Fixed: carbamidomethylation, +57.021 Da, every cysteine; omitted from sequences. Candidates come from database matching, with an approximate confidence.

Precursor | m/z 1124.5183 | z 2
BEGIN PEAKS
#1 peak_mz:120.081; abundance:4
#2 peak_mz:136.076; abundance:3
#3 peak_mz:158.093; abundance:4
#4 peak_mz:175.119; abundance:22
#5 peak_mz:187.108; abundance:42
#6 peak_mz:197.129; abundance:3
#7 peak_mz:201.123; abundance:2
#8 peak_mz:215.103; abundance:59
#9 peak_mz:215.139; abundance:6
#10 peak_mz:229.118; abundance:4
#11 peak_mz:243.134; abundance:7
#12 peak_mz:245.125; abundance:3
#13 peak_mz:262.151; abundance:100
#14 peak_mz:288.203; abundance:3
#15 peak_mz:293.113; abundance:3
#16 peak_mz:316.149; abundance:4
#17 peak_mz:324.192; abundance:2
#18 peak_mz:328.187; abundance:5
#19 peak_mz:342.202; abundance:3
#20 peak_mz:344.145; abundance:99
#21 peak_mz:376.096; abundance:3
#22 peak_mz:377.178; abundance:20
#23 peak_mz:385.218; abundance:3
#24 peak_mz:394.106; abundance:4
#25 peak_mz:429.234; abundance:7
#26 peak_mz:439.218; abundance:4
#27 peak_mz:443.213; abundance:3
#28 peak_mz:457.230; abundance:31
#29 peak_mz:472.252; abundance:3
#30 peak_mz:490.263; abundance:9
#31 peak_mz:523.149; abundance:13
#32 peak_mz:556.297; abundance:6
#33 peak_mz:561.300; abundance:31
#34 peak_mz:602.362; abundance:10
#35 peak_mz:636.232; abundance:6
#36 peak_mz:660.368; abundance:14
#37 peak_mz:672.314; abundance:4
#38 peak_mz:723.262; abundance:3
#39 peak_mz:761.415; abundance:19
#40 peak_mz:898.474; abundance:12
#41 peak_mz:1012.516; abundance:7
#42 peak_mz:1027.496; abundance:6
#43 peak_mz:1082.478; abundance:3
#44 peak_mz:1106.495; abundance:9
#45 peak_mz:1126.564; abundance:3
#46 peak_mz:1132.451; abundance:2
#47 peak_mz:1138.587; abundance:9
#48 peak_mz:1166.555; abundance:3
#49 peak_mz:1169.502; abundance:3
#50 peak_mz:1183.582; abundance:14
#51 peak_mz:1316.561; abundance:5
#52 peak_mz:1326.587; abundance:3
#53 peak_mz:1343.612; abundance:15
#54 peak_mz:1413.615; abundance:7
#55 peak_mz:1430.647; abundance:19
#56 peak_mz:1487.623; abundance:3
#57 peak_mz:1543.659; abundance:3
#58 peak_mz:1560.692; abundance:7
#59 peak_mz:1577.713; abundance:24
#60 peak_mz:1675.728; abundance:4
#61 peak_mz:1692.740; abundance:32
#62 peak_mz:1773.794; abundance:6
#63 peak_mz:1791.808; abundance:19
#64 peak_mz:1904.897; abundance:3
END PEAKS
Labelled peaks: 175.119 y1, 262.151 y2, 377.178 y3, 490.263 y4, 561.300 y5, 660.368 y6, 761.415 y7, 898.474 y8, 1012.516 y9, 1126.564 y10, 1183.582 y11, 1343.612 y12, 672.314 y12++, 1430.647 y13, 1577.713 y14, 1692.740 y15, 1791.808 y16, 1904.897 y17, 215.103 b2, 344.145 b3, 457.230 b4, 556.297 b5, 1487.623 b13, 158.093 y1-NH3, 245.125 y2-NH3, 472.252 y4-H2O, 1166.555 y11-NH3, 1326.587 y12-NH3, 1413.615 y13-NH3, 1560.692 y14-NH3, 1675.728 y15-NH3, 1773.794 y16-H2O, 439.218 b4-H2O, 187.108 a2, 316.149 a3, 429.234 a4, 201.123 int(TV), 215.139 int(EI-CO), 229.118 int(VE), 243.134 int(EI), 324.192 int(VEI-H2O), 328.187 int(IVD), 342.202 int(VEI), 120.081 imm. F
Leading candidate: DVEIVDFSCGNNHTVAIDSR
Certainty: almost certain
Molecular formula: C93H146N28O35S
Matched intensity: 88%
Cleavages seen: 18 of 19
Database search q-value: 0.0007
From protein: Protein RCC2 homolog (LOC118279904, A0A9R0ERM9)
Precursor neutral mass: 2247.022 Da

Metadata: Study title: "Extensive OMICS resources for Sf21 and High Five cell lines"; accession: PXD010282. The study covers Spodoptera frugiperda and Trichoplusia ni. Sample details: strain: Sf21; material: cells; extract: tryptic peptides, high pH reversed-phase prefractionated; method: MaxQuant Andromeda peak list, HCD FTMS. Peptides were generated by digestion with trypsin. The peak lists were processed by MaxQuant, which moves fragments of known charge to their 1+ m/z.